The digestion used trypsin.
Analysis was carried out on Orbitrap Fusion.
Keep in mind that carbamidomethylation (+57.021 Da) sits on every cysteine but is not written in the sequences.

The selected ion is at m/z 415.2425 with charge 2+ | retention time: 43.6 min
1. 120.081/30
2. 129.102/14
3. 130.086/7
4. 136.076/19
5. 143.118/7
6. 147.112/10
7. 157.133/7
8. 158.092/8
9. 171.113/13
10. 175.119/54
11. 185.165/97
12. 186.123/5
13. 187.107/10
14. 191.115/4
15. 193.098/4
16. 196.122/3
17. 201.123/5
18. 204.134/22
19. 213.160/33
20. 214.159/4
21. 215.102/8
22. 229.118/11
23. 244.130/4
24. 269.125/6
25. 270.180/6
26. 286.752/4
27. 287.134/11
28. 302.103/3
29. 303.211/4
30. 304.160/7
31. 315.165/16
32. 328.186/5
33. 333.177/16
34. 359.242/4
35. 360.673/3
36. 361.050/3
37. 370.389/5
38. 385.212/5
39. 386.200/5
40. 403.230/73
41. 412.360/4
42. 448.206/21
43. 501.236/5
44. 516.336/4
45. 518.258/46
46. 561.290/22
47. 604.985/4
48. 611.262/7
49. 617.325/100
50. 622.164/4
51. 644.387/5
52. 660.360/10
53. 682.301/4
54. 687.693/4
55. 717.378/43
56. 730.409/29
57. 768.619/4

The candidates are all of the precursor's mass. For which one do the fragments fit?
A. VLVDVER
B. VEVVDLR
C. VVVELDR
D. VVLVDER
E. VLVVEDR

Choice A (VLVDVER).

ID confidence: firm, 99%
Annotation: 158.092: y1-NH3, 175.119: y1, 185.165: a2, 187.107: int VD-CO, 201.123: int VE-CO, 213.160: b2, 215.102: int VD, 229.118: int VE, 287.134: y2-NH3, 304.160: y2, 328.186: int LVD, 386.200: y3-NH3, 403.230: y3, 518.258: y4, 617.325: y5, 730.409: y6